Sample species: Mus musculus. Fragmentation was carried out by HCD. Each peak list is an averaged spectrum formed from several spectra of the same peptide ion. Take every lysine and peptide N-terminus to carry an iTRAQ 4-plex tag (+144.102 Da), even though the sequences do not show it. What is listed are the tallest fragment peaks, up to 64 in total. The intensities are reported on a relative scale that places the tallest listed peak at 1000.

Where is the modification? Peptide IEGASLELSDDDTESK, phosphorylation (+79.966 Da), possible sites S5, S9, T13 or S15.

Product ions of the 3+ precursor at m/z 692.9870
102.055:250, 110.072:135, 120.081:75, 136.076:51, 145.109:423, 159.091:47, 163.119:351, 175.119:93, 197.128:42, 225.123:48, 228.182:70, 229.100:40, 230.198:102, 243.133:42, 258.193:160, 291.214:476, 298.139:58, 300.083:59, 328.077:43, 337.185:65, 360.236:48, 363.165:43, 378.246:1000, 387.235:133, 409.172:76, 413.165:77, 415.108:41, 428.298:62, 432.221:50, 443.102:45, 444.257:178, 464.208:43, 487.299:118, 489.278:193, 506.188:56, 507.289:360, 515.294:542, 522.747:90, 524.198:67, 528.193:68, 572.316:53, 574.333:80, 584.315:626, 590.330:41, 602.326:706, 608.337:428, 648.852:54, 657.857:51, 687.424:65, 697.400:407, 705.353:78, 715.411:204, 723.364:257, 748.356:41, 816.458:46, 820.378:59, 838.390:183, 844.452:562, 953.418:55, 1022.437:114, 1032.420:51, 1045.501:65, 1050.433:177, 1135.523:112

It sits on S9: IEGASLELS[+79.9663]DDDTESK. Modification at S9 explains b5 at 602.326, b6 at 715.411 and b7 at 844.452; modification at S5 does not. Checked against y4 at 608.337, y5 at 723.364 and y6 at 838.390: S9 fits, no fit for T13. The observation of y2 at 378.246, y3 at 507.289 and y4 at 608.337 is consistent with S9 and inconsistent with S15.

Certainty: 99%
Interpreted peaks:
Imm-E	102.06
whole tag	145.11
LE-H2O internal	225.12
a1	230.20
LE internal	243.13
b1	258.19
y1	291.21
y2-H2O	360.24
y2	378.25
b2	387.24
b3	444.26
a4	487.30
y3-H2O	489.28
y3	507.29
b4	515.29
a5	574.33
b5-H2O	584.32
y4-H2O	590.33
b5	602.33
y4	608.34
a6	687.42
b6-H2O	697.40
y5-H2O	705.35
b6	715.41
y5	723.36
a7	816.46
y6-H2O	820.38
y6	838.39
b7	844.45
y7	953.42
y8-H3PO4	1022.44
y9-H3PO4	1135.52